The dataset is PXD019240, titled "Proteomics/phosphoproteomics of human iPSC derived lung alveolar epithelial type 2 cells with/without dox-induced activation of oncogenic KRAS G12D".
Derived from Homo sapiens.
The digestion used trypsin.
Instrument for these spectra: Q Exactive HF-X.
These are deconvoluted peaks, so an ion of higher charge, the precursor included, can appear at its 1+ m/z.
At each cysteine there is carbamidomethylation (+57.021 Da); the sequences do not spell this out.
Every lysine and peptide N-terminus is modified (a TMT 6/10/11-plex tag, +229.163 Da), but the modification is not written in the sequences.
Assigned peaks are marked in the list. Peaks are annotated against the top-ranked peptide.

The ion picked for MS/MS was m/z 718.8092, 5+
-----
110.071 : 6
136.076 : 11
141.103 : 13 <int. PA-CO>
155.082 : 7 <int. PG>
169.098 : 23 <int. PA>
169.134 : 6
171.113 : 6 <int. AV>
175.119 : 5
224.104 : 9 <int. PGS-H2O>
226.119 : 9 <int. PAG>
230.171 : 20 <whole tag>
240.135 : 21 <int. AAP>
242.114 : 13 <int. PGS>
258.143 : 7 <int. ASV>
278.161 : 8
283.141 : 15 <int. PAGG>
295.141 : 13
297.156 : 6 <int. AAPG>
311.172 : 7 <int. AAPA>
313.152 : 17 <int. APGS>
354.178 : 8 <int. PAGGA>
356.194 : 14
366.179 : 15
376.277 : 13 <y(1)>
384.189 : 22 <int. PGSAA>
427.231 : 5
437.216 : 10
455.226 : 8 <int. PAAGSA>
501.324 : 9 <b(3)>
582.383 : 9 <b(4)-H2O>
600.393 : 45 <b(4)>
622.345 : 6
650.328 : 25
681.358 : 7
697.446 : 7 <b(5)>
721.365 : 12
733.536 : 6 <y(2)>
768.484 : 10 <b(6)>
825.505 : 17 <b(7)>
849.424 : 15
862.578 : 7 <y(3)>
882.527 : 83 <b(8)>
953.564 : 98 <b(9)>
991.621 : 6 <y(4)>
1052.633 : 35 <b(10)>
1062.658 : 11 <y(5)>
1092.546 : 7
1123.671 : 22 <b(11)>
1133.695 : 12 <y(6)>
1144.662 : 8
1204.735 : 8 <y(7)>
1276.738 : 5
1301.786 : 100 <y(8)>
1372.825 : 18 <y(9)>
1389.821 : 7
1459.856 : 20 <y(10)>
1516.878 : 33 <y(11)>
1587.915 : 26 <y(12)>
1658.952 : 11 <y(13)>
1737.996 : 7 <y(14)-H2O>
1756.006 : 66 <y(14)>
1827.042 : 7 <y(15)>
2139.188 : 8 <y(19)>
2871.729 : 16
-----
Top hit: LASVPAGGAVAVSAAPGSAAPAAGSAPAAAEEKK
Reliability: 0.99
Also possible: none found
PTMs: only the fixed ones
Precursor mass error: +0.3 ppm
Intensity explained: 82%
Bonds covered: 25 of 33
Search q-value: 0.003
Protein match: Large ribosomal subunit protein P2 (RPLP2, P05387)
Species: Homo sapiens
Precursor neutral mass: 3589.010 Da